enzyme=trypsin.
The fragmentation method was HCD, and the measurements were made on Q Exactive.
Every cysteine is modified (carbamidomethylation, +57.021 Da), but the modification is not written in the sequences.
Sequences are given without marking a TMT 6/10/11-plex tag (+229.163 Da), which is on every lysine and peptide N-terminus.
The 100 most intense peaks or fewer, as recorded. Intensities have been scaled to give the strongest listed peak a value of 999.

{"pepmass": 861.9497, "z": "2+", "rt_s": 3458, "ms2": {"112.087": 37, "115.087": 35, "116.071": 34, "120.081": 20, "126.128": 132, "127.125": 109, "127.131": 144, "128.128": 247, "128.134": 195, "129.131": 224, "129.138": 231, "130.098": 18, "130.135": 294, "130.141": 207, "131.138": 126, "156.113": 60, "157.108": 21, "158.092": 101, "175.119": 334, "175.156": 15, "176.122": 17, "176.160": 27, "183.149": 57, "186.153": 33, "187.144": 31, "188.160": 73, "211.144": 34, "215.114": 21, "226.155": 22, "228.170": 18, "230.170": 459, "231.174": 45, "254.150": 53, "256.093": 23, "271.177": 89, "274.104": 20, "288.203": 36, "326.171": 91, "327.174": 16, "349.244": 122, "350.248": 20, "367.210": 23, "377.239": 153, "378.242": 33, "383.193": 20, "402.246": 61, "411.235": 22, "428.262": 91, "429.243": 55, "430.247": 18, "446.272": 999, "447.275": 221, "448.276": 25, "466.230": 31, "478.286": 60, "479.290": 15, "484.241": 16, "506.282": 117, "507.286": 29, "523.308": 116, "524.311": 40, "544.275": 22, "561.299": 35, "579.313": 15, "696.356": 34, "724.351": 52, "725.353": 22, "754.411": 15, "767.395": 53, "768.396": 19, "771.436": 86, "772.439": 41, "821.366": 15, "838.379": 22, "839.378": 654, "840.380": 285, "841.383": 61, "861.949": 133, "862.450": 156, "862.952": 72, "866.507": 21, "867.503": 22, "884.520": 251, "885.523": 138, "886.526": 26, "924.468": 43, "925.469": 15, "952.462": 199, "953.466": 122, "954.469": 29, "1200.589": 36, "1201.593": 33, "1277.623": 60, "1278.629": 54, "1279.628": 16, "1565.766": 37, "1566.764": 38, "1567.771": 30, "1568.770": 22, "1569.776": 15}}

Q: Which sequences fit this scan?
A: FEW[+31.9898]DLPLDGTLR
Certainty: 0.90
Other contenders: none found

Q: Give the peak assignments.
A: 112.087 is immonium R-NH3; 120.081 is immonium F; 126.128 is reporter ion; 127.125 is reporter ion; 127.131 is reporter ion; 128.128 is reporter ion; 128.134 is reporter ion; 129.131 is reporter ion; 129.138 is reporter ion; 130.135 is reporter ion; 130.141 is reporter ion; 131.138 is reporter ion; 157.108 is y1-H2O; 158.092 is y1-NH3; 175.119 is y1; 176.122 is y1 13C; 183.149 is LP-CO internal; 211.144 is LP internal; 230.170 is cleaved tag; 231.174 is cleaved tag 13C; 256.093 is DGT-H2O internal; 271.177 is y2-NH3; 274.104 is DGT internal; 288.203 is y2; 326.171 is DLP internal; 327.174 is DLP internal 13C; 349.244 is a1; 350.248 is a1 13C; 377.239 is b1; 378.242 is b1 13C; 383.193 is PLDG internal; 428.262 is y4-H2O; 429.243 is y4-NH3; 430.247 is y4-NH3 13C; 446.272 is y4; 447.275 is y4 13C; 448.276 is y4 13C2; 478.286 is a2; 479.290 is a2 13C; 484.241 is PLDGT internal; 506.282 is b2; 507.286 is b2 13C; 544.275 is y5-NH3; 561.299 is y5; 696.356 is a3; 724.351 is b3; 725.353 is b3 13C; 754.411 is y7-NH3; 771.436 is y7; 772.439 is y7 13C; 821.366 is b4-H2O; 839.378 is b4; 840.380 is b4 13C; 841.383 is b4 13C2; 861.949 is precursor(2+); 862.450 is precursor(2+) 13C; 862.952 is precursor(2+) 13C2; 866.507 is y8-H2O; 867.503 is y8-H2O 13C; 884.520 is y8; 885.523 is y8 13C; 886.526 is y8 13C2; 924.468 is a5; 925.469 is a5 13C; 952.462 is b5; 953.466 is b5 13C; 954.469 is b5 13C2; 1200.589 is y10-NH3; 1201.593 is y10-NH3 13C; 1277.623 is b8; 1278.629 is b8 13C; 1279.628 is b8 13C2

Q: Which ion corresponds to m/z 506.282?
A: m/z 506.282 is b2: the first 2 residues (FE), charge 1+.

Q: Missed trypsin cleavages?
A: The peptide contains none.

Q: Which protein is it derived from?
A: Extended synaptotagmin-1 (Esyt1, Q3U7R1), residues 1029 to 1040.

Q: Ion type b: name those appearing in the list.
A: b1, b2, b3, b4, b5 and b8.